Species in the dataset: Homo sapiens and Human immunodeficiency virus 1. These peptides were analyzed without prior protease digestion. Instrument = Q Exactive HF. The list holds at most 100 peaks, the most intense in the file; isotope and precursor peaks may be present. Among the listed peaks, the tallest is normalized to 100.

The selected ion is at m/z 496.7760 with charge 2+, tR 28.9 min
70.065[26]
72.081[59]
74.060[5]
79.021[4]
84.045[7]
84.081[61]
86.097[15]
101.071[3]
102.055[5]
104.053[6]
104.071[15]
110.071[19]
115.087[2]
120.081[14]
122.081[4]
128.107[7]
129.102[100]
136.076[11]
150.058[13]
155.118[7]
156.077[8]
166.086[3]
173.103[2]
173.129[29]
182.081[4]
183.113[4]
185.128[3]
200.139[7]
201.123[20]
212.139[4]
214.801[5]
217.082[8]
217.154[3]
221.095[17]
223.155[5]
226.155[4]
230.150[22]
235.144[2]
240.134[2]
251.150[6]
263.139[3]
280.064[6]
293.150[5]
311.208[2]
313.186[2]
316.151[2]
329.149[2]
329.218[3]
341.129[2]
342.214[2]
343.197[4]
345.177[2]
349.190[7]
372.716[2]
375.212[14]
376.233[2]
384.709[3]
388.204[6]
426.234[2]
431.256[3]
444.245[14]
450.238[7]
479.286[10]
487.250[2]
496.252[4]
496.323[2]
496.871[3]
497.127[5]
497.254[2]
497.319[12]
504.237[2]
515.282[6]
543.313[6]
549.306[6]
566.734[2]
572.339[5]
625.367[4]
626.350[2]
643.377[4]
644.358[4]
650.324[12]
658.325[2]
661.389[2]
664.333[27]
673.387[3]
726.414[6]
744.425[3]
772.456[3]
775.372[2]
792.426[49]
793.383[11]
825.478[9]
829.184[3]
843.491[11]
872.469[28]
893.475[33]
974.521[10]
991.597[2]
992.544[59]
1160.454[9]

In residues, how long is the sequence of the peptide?
9 residues.

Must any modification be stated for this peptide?
No.

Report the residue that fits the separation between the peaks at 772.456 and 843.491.
The gap is 71.035, which matches alanine (A), residue mass 71.037.

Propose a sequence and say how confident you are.
1) VTKDVTKAM (99%)

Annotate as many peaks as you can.
K-NH3 immonium 84.081, p 992.544, V immonium 72.081, y(7) 792.426, y(8) 893.475, a(2) 173.129, y(6) 664.333, b(2) 201.123, y(2) 221.095, b(4) 444.245, y(1) 150.058, b(8) 843.491, b(8)-H2O 825.478, y(3) 349.190, y(4) 450.238, M immonium 104.053, y(7)-NH3++ 388.204, y(5) 549.306, b(5) 543.313, T immonium 74.060, b(2)-H2O 183.113, internal KDV 343.197, b(6) 644.358, b(7) 772.456, b(3) 329.218, internal TKD 345.177, internal DVT 316.151, b(6)-H2O 626.350, b(4)-H2O 426.234, b(3)-H2O 311.208

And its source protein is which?
ATP-dependent 6-phosphofructokinase, muscle type (PFKM, P08237, Homo sapiens), residues 354 to 362.

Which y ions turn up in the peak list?
y1, y2, y3, y4, y5, y6, y7 and y8.